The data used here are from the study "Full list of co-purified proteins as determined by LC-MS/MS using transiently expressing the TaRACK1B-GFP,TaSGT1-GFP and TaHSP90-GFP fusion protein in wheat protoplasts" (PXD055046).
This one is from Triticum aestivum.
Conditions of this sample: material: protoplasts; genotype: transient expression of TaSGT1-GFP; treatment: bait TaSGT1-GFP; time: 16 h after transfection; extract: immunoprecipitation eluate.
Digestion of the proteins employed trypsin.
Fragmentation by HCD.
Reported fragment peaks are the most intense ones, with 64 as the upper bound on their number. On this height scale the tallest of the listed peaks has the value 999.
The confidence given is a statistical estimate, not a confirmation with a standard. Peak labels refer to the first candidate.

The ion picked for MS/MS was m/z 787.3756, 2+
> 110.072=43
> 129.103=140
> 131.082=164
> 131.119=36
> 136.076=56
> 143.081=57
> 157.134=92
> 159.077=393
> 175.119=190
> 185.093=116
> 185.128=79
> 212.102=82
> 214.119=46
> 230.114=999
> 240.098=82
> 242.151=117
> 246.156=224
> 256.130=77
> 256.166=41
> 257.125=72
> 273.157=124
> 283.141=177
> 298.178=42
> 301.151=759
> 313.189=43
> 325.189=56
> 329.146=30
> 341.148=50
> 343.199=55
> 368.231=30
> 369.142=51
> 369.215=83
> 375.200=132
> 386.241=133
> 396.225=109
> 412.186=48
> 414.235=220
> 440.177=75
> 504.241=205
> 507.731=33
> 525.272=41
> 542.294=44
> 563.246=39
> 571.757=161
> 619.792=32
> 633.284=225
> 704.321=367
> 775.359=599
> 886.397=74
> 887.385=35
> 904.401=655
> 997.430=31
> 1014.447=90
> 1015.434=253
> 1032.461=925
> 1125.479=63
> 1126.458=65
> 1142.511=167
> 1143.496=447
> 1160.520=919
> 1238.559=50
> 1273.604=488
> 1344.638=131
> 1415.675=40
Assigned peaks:
| m/z | ion |
|---|---|
| 230.114 | b(3) |
| 1032.461 | y(9) |
| 1160.520 | y(10) |
| 301.151 | b(4) |
| 904.401 | y(8) |
| 775.359 | y(7) |
| 1273.604 | y(11) |
| 1143.496 | y(10)-NH3 |
| 159.077 | b(2) |
| 704.321 | y(6) |
| 1015.434 | y(9)-NH3 |
| 633.284 | y(5) |
| 246.156 | y(2) |
| 414.235 | b(5) |
| 504.241 | y(4) |
| 175.119 | y(1) |
| 283.141 | b(4)-H2O |
| 1142.511 | y(10)-H2O |
| 131.082 | a(2) |
| 571.757 | y(10)-H2O²⁺ |
| 386.241 | a(5) |
| 375.200 | y(3) |
| 1344.638 | y(12) |
| 273.157 | a(4) |
| 242.151 | int. LQ |
| 396.225 | b(5)-H2O |
| 157.134 | int. AL-CO |
| 1014.447 | y(9)-H2O |
| 212.102 | b(3)-H2O |
| 185.128 | int. AL |
| 886.397 | y(8)-H2O |
| 257.125 | int. QQ |
| 143.081 | int. AA |
| 214.119 | int. AAA |
| 542.294 | b(6) |
| 313.189 | int. ALQ |
| 525.272 | b(6)-NH3 |
| 256.166 | int. AAL |
| 1415.675 | y(13) |
| 507.731 | y(9)-H2O²⁺ |
| 329.146 | int. QEA |
Suggested sequence: SAAALQQEAAEEEAR
Reliability: 0.99
PTMs: none | Monoisotopic mass: 1572.7380 Da | Intensity explained: 88% | Cleavages seen: 13 of 14 | Residues the ladder does not order: S1-A2